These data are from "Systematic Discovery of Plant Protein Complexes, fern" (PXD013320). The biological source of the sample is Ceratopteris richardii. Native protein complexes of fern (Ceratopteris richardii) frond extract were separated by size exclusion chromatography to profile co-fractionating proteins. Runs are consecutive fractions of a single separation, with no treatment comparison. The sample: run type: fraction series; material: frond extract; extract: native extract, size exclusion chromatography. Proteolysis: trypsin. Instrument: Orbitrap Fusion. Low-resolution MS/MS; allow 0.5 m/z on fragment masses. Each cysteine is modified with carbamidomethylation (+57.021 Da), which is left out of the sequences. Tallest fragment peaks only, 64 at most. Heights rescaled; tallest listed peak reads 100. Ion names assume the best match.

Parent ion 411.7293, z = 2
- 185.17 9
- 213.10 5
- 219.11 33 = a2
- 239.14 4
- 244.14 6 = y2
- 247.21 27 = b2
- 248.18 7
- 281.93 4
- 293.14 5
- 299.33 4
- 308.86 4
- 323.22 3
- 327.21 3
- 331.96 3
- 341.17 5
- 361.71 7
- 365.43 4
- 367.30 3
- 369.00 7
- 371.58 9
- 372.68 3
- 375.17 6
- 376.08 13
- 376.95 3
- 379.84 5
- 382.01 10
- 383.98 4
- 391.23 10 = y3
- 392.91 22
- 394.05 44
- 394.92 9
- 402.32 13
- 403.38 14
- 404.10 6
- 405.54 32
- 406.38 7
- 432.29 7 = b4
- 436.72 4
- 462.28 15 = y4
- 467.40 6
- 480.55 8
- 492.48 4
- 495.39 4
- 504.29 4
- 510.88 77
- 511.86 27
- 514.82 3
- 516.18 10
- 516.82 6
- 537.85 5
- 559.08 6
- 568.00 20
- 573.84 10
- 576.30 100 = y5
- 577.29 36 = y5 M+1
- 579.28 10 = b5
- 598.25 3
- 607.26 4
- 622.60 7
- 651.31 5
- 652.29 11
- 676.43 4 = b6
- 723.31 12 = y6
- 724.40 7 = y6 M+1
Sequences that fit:
1) VFNAFPK | very high
Chemical formula: C41H59N9O9
Calculated monoisotopic mass: 821.4436 Da
Mass error: +0.6 ppm
Backbone bonds with an ion: 6 of 6
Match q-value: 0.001